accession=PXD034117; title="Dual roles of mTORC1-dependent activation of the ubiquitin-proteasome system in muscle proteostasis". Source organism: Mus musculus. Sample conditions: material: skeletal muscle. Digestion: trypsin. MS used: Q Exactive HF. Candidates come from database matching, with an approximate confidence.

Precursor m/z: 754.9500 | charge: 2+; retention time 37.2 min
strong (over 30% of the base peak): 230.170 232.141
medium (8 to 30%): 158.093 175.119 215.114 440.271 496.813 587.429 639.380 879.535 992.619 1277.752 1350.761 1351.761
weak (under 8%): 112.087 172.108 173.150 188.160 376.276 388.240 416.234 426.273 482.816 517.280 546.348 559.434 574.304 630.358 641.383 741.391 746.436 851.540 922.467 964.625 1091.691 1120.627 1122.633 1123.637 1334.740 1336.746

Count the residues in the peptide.
It has 9 residues.

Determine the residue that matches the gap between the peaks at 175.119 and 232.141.
The observed gap, 57.022, agrees with the residue mass of glycine (G), 57.021.

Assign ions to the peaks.
y1 +R at 175.12, y2 +G at 232.14, y6 at 630.36, y8 +YE at 922.47, b1 +(tmt)-K(tmt) at 587.43, b3 +YE at 879.54, b4 +I at 992.62, b4(2+) at 496.81, b5 +V at 1091.69, b5(2+) at 546.35, b7 +AD at 1277.75, b7(2+) at 639.38, y1-NH3 at 158.09, y2-NH3 at 215.11, y7-H2O at 741.39, a1 at 559.43, a3 at 851.54, a4 at 964.63, prec-NH3(2+) at 746.44, imm. R-NH3 at 112.09, intact tag at 230.17

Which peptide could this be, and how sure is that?
(tmt)-K(tmt)YEIVADGR (prob. 0.99)